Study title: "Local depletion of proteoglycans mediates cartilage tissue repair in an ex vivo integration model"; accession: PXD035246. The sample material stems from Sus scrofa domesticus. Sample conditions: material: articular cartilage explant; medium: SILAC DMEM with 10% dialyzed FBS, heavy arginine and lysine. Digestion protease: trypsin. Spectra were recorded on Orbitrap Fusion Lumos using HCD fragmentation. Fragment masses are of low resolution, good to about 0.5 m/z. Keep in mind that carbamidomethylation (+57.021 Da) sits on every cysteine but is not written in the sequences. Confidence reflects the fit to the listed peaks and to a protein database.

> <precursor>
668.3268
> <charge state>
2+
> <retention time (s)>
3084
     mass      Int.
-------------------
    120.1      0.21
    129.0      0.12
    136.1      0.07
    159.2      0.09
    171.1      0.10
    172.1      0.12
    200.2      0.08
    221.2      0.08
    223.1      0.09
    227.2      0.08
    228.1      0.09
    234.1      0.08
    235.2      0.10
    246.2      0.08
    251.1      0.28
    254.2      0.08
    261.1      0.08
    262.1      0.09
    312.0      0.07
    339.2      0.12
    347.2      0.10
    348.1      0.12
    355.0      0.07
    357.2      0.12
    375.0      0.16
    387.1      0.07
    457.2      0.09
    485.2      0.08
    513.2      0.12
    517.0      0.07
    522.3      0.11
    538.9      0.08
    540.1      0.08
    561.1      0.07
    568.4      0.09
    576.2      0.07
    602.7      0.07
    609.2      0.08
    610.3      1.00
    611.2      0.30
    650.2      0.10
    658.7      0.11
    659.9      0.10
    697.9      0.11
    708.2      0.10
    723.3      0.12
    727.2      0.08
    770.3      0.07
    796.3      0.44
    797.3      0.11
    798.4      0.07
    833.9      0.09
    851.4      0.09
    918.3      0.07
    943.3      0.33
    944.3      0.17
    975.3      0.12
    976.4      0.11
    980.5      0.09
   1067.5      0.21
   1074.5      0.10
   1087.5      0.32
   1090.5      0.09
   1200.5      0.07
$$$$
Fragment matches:
  254.2 y2
  513.2 y5
  610.3 y6
  796.3 y7
  943.3 y8
  1090.5 y9
  246.2 b3
  540.1 b5
  228.1 b3-H2O
  375.0 b4-H2O
  522.3 b5-H2O
  708.2 b6-H2O
  120.1 F immonium
  159.2 W immonium
  611.2 y6 isotope
  797.3 y7 isotope
  944.3 y8 isotope
Suggested sequence: SGTFFWPGSDVK(+8.01)
Probability: 0.99
Elemental formula: C57[13C]6H86N12[15N]2O18 | Calculated mass: 1334.6387 Da | Error: +0.3 ppm | Share of listed intensity explained: 43% | Cleavages seen: 6 of 11 | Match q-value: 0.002 | Species: Sus scrofa | Residues whose order the peaks leave open: S1-T3, G8-D10, V11-K12